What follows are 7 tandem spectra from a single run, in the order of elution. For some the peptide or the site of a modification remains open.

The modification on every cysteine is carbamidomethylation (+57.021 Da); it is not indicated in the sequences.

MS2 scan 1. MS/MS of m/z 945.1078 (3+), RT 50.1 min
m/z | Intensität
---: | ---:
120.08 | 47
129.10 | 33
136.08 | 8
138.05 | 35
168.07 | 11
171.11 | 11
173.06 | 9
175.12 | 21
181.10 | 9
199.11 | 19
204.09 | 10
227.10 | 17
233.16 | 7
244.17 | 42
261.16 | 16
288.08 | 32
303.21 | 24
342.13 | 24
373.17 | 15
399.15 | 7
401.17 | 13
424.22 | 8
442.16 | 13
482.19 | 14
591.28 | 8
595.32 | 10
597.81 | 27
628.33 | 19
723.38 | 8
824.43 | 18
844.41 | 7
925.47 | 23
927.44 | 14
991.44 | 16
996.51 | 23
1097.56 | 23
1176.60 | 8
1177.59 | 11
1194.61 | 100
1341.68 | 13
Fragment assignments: [(175.12, "y1 +R"), (303.21, "y2 +K"), (595.32, "y4 +YE"), (723.38, "y5 +Q"), (824.43, "y6 +T"), (925.47, "y7 +T"), (996.51, "y8 +A"), (1097.56, "y9 +T"), (1194.61, "y10 +P"), (597.81, "y10²⁺"), (1341.68, "y11 +F"), (173.06, "b2 +GD"), (288.08, "b3 +D"), (401.17, "b4 +I"), (628.33, "b6 +KV"), (844.41, "b8 +SE"), (991.44, "b9 +M[+15.9949]"), (1176.60, "y10-H2O"), (1177.59, "y10-NH3"), (927.44, "b9-CH4SO"), (373.17, "a4"), (171.11, "int(PT-CO)"), (181.10, "int(PT-H2O)"), (199.11, "int(PT)"), (227.10, "int(PE)"), (342.13, "int(PED)"), (399.15, "int(PEDG)"), (120.08, "Imm-F"), (136.08, "Imm-Y")]
Possible identities:
  GDDIKVSEM[+15.9949]PEDGTFPTATTQYEKR with an M+2 precursor 0.99
Share of listed intensity explained: 74%
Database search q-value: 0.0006
Protein's organism: Treponema denticola

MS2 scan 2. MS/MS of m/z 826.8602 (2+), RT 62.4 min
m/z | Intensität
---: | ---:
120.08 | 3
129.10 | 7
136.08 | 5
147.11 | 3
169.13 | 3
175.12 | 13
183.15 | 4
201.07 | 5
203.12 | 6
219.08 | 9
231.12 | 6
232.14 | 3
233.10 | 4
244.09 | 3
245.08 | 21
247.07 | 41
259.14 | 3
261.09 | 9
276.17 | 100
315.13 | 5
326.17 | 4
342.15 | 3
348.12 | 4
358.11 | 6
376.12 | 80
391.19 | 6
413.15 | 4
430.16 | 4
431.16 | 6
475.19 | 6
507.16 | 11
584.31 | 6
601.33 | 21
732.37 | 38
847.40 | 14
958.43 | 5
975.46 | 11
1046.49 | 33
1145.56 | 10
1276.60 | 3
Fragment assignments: [(175.12, "y1 +R"), (276.17, "y2 +T"), (391.19, "y3 +D"), (601.33, "y5 +PI"), (732.37, "y6 +M"), (847.40, "y7 +D"), (975.46, "y8 +Q"), (1046.49, "y9 +A"), (1145.56, "y10 +V"), (1276.60, "y11 +M"), (247.07, "b2 +MD"), (376.12, "b3 +E"), (507.16, "b4 +M"), (259.14, "y2-NH3"), (584.31, "y5-NH3"), (958.43, "y8-NH3"), (358.11, "b3-H2O"), (219.08, "a2"), (348.12, "a3"), (203.12, "int(MV-CO)"), (231.12, "int(MV)"), (233.10, "int(EM-CO)"), (244.09, "int(QD)"), (245.08, "int(DE)"), (261.09, "int(EM)"), (315.13, "int(AQD)"), (326.17, "int(PID)"), (475.19, "int(DEMV)")]
Possible identities:
  MDEMVAQDMPIDTR with an M+1 precursor 0.99
Share of listed intensity explained: 91%
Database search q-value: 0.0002
Protein's organism: Treponema denticola

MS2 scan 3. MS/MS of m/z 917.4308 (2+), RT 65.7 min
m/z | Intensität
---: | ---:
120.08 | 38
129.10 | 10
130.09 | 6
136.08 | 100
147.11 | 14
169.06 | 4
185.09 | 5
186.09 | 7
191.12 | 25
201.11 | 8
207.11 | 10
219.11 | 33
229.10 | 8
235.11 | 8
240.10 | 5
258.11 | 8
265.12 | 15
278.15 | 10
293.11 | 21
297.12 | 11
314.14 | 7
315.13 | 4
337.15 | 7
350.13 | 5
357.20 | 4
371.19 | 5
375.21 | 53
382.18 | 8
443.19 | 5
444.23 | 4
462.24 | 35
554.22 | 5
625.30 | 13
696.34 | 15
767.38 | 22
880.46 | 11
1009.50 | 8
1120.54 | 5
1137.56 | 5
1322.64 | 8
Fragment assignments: [(147.11, "y1 +K"), (278.15, "y2 +M"), (375.21, "y3 +P"), (462.24, "y4 +S"), (625.30, "y5 +Y"), (696.34, "y6 +A"), (767.38, "y7 +A"), (880.46, "y8 +I"), (1009.50, "y9 +E"), (1137.56, "y10 +Q"), (1322.64, "y12 +GQ"), (219.11, "b2 +FA"), (382.18, "b3 +Y"), (129.10, "y1-H2O"), (130.09, "y1-NH3"), (357.20, "y3-H2O"), (1120.54, "y10-NH3"), (191.12, "a2"), (185.09, "int(SP)"), (186.09, "int(GQ)"), (201.11, "int(PM-CO)"), (207.11, "int(AY-CO)"), (229.10, "int(PM)"), (235.11, "int(AY)"), (240.10, "int(QE-H2O)"), (258.11, "int(QE)"), (265.12, "int(YE-CO)"), (293.11, "int(YE)"), (297.12, "int(EGQ-H2O)"), (314.14, "int(GQQ)"), (315.13, "int(EGQ)"), (350.13, "int(YEG)"), (371.19, "int(QEI)"), (443.19, "int(EGQQ)"), (120.08, "Imm-F"), (136.08, "Imm-Y")]
Possible identities:
  FAYEGQQEIAAYSPMK with an M+1 precursor 0.99
Share of listed intensity explained: 97%
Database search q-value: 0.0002
Protein's organism: Treponema denticola

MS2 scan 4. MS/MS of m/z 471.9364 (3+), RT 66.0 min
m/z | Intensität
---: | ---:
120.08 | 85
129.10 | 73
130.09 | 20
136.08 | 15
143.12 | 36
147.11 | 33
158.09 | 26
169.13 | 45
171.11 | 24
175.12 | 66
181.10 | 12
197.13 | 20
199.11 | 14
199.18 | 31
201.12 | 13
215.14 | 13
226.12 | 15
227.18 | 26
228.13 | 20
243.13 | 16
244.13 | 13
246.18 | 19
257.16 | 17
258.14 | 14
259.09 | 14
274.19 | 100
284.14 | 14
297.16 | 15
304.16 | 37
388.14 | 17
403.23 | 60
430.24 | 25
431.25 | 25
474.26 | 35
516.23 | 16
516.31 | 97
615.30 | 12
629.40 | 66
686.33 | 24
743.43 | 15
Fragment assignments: [(175.12, "y1 +R"), (274.19, "y2 +V"), (403.23, "y3 +E"), (516.31, "y4 +I"), (629.40, "y5 +L"), (171.11, "b2 +GI"), (686.33, "b6"), (158.09, "y1-NH3"), (257.16, "y2-NH3"), (199.11, "b4-NH3²⁺"), (143.12, "a2"), (199.18, "int(LI-CO)"), (215.14, "int(IE-CO)"), (227.18, "int(LI)"), (243.13, "int(IE)"), (244.13, "int(KD)"), (259.09, "int(DE[+14.0157])"), (388.14, "int(DE[+14.0157]E)"), (516.23, "int(KDE[+14.0157]E)")]
Possible identities:
  GIKDE[+14.0157]EVLIEVR 0.40
  GIKDEE[+14.0157]VLIEVR 0.40
  GIKD[+14.0157]EEVLIEVR 0.05
Protein's organism: Treponema denticola

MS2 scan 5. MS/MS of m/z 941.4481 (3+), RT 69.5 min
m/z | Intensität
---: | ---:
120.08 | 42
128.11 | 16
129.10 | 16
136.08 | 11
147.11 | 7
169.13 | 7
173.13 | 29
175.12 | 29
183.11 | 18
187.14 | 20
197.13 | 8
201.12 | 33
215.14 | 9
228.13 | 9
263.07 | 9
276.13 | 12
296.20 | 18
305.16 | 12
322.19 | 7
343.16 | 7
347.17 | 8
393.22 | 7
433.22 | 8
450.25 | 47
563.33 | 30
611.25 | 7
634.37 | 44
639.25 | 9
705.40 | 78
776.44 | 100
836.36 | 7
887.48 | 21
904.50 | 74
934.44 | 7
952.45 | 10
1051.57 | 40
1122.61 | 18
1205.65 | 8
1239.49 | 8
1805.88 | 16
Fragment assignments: [(175.12, "y1 +R"), (322.19, "y2 +F"), (393.22, "y3 +A"), (450.25, "y4 +G"), (563.33, "y5 +I"), (634.37, "y6 +A"), (705.40, "y7 +A"), (776.44, "y8 +A"), (904.50, "y9 +Q"), (1051.57, "y10 +F"), (1122.61, "y11 +A"), (201.12, "b2 +VT"), (952.45, "b9"), (305.16, "y2-NH3"), (433.22, "y4-NH3"), (887.48, "y9-NH3"), (1205.65, "y12-CH4SO"), (1805.88, "y18-CH4SO"), (183.11, "b2-H2O"), (296.20, "b3-H2O"), (934.44, "b9-H2O"), (173.13, "a2"), (169.13, "int(PV-CO)"), (187.14, "int(TI-CO)"), (197.13, "int(PV)"), (215.14, "int(TI)"), (228.13, "int(IN)"), (263.07, "int(DM[+15.9949])"), (276.13, "int(FQ)"), (343.16, "int(IND)"), (347.17, "int(AFQ)"), (120.08, "Imm-F")]
Possible identities:
  VTINDGQSHPVDSSDM[+15.9949]AFQAAAIGAFR with an M+1 precursor 0.98
Share of listed intensity explained: 91%
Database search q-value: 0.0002
Protein's organism: Treponema denticola

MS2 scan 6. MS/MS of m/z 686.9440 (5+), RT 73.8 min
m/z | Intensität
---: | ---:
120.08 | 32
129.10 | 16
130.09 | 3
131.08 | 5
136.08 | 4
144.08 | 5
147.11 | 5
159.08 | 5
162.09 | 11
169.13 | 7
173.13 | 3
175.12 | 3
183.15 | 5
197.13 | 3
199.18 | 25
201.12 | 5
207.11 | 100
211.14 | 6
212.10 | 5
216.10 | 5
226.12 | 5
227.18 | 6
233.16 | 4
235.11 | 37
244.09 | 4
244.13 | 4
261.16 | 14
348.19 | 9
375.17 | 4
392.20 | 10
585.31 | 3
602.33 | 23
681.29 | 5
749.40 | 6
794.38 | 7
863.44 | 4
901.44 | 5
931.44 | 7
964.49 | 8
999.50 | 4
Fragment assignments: [(147.11, "y1 +K"), (261.16, "y2 +N"), (131.08, "y2²⁺"), (392.20, "y3 +M"), (602.33, "y5 +PL"), (749.40, "y6 +F"), (863.44, "y7 +N"), (964.49, "y8 +T"), (235.11, "b2 +SF"), (348.19, "b3 +L"), (129.10, "y1-H2O"), (130.09, "y1-NH3"), (244.13, "y2-NH3"), (375.17, "y3-NH3"), (585.31, "y5-NH3"), (207.11, "a2"), (159.08, "int(SA)"), (173.13, "int(IS-CO)"), (183.15, "int(PL-CO)"), (199.18, "int(LI-CO)"), (201.12, "int(IS)"), (211.14, "int(PL)"), (212.10, "int(PN)"), (216.10, "int(TN)"), (227.18, "int(LI)"), (244.09, "int(DQ)"), (120.08, "Imm-F"), (136.08, "Imm-Y")]
Possible identities:
  SFLISADQAHALHPNYTEKNDITNFPLMNK with an M+1 precursor 0.85
Share of listed intensity explained: 84%
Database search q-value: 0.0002
Protein's organism: Treponema denticola

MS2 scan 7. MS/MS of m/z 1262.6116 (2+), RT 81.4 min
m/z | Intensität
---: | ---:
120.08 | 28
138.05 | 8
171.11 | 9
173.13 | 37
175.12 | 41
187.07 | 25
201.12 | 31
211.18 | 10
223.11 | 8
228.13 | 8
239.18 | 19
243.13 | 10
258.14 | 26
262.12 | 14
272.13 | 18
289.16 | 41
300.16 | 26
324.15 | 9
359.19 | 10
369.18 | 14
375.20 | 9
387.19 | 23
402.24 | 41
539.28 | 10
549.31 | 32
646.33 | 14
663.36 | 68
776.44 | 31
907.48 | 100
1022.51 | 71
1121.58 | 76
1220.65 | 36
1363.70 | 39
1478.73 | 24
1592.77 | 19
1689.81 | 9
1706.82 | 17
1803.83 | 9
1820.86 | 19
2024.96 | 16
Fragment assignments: [(175.12, "y1 +R"), (289.16, "y2 +N"), (402.24, "y3 +I"), (549.31, "y4 +F"), (663.36, "y5 +N"), (776.44, "y6 +I"), (907.48, "y7 +M"), (1022.51, "y8 +D"), (1121.58, "y9 +V"), (1220.65, "y10 +V"), (1363.70, "y11 +E[+14.0157]"), (1478.73, "y12 +D"), (1592.77, "y13 +N"), (1706.82, "y14 +N"), (1820.86, "y15 +N"), (2024.96, "y17 +GF"), (201.12, "b2 +SL"), (258.14, "b3 +G"), (387.19, "b4 +E"), (272.13, "y2-NH3"), (646.33, "y5-NH3"), (1803.83, "y15-NH3"), (369.18, "b4-H2O"), (539.28, "b6-H2O"), (173.13, "a2"), (359.19, "a4"), (171.11, "int(LG)"), (187.07, "int(GE)"), (228.13, "int(IN)"), (243.13, "int(EL)"), (262.12, "int(FN)"), (300.16, "int(LGE)"), (375.20, "int(INF)"), (120.08, "Imm-F")]
Possible identities:
  SLGELGFNNNDE[+14.0157]VVDMINFINR 0.90
Share of listed intensity explained: 94%
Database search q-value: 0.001
Protein's organism: Treponema denticola

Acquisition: organism=Treponema denticola ATCC 35405. Sample details: strain: ATCC 35405. Enzyme: trypsin. The mass spectrometer used for acquisition was Q Exactive.